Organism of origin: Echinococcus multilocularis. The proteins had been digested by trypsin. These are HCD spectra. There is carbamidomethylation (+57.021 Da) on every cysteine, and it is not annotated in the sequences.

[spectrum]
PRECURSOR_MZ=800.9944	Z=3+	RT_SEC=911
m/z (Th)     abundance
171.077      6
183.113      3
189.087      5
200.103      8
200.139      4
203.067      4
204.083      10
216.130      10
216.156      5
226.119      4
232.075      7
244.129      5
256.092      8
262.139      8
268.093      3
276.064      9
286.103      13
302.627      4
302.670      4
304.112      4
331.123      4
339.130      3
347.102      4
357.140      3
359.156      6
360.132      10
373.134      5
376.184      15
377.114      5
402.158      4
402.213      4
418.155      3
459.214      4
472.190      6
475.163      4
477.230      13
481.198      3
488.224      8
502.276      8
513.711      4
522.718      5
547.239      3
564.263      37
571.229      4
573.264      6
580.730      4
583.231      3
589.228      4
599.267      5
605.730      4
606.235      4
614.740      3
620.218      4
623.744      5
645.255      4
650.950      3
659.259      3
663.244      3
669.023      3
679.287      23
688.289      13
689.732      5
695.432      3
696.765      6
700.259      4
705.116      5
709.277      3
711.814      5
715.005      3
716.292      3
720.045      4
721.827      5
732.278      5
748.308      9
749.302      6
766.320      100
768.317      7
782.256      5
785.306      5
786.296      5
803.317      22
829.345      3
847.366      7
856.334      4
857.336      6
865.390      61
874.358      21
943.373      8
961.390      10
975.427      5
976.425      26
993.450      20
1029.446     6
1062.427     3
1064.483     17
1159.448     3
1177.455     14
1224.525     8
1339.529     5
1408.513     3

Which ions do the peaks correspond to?
ion	m/z
y2	262.139
y3	376.184
y4	477.230
y5	564.263
y6	679.287
y7	766.320
y8	865.390
y9	993.450
y10	1064.483
y11	1224.525
y12	1339.529
y16²⁺	857.336
b5	459.214
b6	573.264
b7	688.289
b8	803.317
b8²⁺	402.158
b9	874.358
b10	961.390
b10²⁺	481.198
b11	1062.427
b12	1177.455
b12²⁺	589.228
b14	1408.513
y2-H2O	244.129
y3-NH3	359.156
y5-NH3	547.239
y7-H2O	748.308
y7-NH3	749.302
y8-H2O	847.366
y9-H2O	975.427
y9-NH3	976.425
y9-H2O²⁺	488.224
b3-H2O	256.092
b8-H2O	785.306
b8-NH3	786.296
b9-H2O	856.334
b10-H2O	943.373
b10-H2O²⁺	472.190
b11-H2O²⁺	522.718
b12-H2O	1159.448
b12-NH3²⁺	580.730
int. ST-H2O	171.077
int. ST	189.087
int. AQ	200.103
int. SD	203.067
int. CA	232.075
int. DC	276.064
int. STD-H2O	286.103
int. STD	304.112
int. TND	331.123
int. DCA	347.102
int. CAQ	360.132
int. TDC	377.114
int. DSTN	418.155
int. DCAQ	475.163

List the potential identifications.
ASDKGNDDASTDCAQVSDSTNDK (99%)

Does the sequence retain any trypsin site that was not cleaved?
The chain stayed uncut after K4, which makes 1.

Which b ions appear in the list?
b5, b6, b7, b8, b9, b10, b11, b12 and b14.

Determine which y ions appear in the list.
y2, y3, y4, y5, y6, y7, y8, y9, y10, y11, y12 and y16.